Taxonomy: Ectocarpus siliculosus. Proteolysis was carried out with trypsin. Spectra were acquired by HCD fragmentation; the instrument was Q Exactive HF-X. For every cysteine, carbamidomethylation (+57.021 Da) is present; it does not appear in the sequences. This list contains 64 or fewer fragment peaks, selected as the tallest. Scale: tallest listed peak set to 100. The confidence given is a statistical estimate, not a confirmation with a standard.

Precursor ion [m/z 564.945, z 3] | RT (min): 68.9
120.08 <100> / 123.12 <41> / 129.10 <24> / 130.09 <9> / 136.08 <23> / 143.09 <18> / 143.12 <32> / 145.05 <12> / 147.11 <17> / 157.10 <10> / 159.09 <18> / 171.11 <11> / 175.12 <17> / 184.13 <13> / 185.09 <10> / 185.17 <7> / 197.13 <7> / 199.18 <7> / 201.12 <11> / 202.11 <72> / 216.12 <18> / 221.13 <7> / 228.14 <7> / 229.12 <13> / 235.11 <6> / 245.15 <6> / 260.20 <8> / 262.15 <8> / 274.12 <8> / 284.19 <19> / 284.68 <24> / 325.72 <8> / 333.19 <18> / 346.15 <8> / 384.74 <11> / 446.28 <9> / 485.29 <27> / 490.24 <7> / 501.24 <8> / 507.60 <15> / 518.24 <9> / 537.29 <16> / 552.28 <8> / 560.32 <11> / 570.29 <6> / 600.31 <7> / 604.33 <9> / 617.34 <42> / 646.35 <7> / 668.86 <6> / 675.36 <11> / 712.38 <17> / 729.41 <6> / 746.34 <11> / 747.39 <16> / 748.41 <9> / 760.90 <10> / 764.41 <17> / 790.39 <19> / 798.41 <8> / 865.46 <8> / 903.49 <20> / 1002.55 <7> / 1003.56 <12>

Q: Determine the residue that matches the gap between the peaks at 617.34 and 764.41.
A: Peak-to-peak difference 147.07; matches phenylalanine (F), residue mass 147.07.

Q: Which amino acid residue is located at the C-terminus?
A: Arginine, i.e. R.

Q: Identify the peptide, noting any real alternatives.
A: {"ENLNVEETFGNLASR": "99%"}

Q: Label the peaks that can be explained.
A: 120.08 -> imm F; 175.12 -> y1; 262.15 -> y2; 333.19 -> y3; 446.28 -> y4; 552.28 -> b5-H2O; 560.32 -> y5; 570.29 -> b5; 600.31 -> y6-NH3; 617.34 -> y6; 764.41 -> y7; 865.46 -> y8

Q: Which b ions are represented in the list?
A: b5.

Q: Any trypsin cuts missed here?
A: None were missed.

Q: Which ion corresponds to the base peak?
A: You are looking at imm F at m/z 120.08, which corresponds to the immonium ion of phenylalanine.

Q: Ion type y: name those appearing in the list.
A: y1, y2, y3, y4, y5, y6, y7 and y8.